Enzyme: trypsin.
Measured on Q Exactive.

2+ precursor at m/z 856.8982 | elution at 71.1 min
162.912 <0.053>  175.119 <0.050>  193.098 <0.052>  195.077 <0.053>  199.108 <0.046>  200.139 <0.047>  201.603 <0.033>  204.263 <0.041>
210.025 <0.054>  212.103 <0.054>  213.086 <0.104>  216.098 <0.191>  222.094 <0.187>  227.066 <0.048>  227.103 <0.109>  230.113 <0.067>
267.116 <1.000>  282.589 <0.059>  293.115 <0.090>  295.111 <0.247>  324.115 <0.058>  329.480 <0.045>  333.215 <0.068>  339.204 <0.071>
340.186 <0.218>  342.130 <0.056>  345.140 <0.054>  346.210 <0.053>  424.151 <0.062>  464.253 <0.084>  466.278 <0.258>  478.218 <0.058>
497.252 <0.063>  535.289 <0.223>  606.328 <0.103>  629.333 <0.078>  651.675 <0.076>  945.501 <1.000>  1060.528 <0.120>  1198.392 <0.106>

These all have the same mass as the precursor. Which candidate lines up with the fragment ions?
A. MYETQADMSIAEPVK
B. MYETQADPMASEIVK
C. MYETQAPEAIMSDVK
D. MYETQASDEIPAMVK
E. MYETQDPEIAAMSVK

E
The number of matched b and y ions is 3 for A, 3 for B, 3 for C, 3 for D and 8 for E.

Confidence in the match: firm, 99%
Explained peaks:
267.116  a2
945.501  y9
295.111  b2
535.289  y5
340.186  PEI internal
1060.528  y10
227.103  PE internal
213.086  DP internal
606.328  y6
293.115  YE internal
464.253  y4
333.215  y3
230.113  TQ internal
424.151  b3
342.130  DPE internal
212.103  TQ-18 internal
345.140  TQD internal
199.108  PE-28 internal